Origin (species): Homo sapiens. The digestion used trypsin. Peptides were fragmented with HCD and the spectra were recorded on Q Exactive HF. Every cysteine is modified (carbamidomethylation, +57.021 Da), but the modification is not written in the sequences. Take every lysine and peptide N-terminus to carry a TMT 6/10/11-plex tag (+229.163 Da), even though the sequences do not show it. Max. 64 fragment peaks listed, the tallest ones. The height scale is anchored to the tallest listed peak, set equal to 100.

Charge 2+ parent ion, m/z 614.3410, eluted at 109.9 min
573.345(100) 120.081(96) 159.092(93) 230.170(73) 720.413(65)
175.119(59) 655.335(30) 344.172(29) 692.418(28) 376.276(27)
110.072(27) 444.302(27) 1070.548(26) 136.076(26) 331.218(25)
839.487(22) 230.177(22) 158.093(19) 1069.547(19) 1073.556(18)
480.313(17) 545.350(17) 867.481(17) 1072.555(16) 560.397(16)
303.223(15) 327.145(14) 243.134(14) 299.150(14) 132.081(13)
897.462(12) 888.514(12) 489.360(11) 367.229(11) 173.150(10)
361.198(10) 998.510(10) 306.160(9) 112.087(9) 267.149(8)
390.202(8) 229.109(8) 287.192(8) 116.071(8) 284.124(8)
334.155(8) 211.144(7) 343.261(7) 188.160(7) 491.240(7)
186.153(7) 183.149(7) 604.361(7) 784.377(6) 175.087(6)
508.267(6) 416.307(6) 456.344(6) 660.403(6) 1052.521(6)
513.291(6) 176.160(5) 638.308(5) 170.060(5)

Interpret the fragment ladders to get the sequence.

Precursor neutral mass is 1226.667 Da (m/z 614.3410, charge state 2+).

y ions in order from the C-terminus, measured from water plus a proton (19.018):
y1 175.119: +156.101 = R
y2 361.198: +186.079 = W
y3 508.267: +147.069 = F
y4 655.335: +147.068 = F
y5 784.377: +129.042 = E
y6 897.462: +113.085 = L/I
Subtracting the last y ion from MH+: 330.21 = T with the terminal +229.16

b fragments, read from the N-terminus, starting with one proton (1.007):
b1 331.218: +330.211 = T with the terminal +229.16
b2 444.302: +113.084 = L/I
b3 573.345: +129.043 = E
b4 720.413: +147.068 = F
b5 867.481: +147.068 = F
Taking water and the last b ion from MH+ leaves 342.18 = a gap (could be R + W, in either order)

The spectrum matches TLEFFWR, whose calculated mass is 1226.665 Da. These steps cannot tell L from I.

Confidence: secure
What each peak is:
* 573.345 = b3
* 120.081 = imm. F
* 159.092 = imm. W
* 230.170 = intact tag
* 720.413 = b4
* 175.119 = y1
* 655.335 = y4
* 344.172 = y2-NH3
* 692.418 = a4
* 444.302 = b2
* 331.218 = b1
* 839.487 = a5
* 158.093 = y1-NH3
* 545.350 = a3
* 867.481 = b5
* 303.223 = a1
* 243.134 = internal LE
* 897.462 = y6
* 361.198 = y2
* 306.160 = internal FW-CO
* 112.087 = imm. R-NH3
* 390.202 = internal LEF
* 334.155 = internal FW
* 491.240 = y3-NH3
* 784.377 = y5
* 508.267 = y3
* 416.307 = a2
* 638.308 = y4-NH3